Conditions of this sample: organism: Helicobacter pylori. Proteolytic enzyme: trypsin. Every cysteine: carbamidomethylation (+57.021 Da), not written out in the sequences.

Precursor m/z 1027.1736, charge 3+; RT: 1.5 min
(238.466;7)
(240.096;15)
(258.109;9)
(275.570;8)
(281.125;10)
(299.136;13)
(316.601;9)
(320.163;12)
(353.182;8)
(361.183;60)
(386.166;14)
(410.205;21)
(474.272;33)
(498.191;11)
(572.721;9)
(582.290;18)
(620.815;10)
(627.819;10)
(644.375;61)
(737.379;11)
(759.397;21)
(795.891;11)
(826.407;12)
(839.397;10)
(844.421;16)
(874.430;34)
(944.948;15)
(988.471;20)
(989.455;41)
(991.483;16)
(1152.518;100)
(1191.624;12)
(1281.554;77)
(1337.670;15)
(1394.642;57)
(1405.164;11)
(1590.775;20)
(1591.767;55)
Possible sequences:
  EQLGMLTAFISPNSPVIEYDDDGLIGER (prob. 75%)
  EQLGMLATFISPNSPVIEYDDDGLIGER (prob. 25%)
More than one sequence is compatible with the scan.
Precursor neutral mass: 3078.499 Da
What each peak is (top candidate): y_3 361.183; y_4 474.272; y_6 644.375; y_7 759.397; y_8 874.430; y_9 989.455; y_10 1152.518; y_11 1281.554; y_12 1394.642; y_14 1590.775; y_14^2+ 795.891; y_15^2+ 839.397; y_17^2+ 944.948; y_18^2+ 988.471; b_2 258.109; b_8 844.421; b_9 991.483; b_11 1191.624; b_2-18 240.096; b_3-18 353.182; b_4-18 410.205; b_8-18 826.407; int SPN-18 281.125; int SPN 299.136; int TAF 320.163; int SPNS 386.166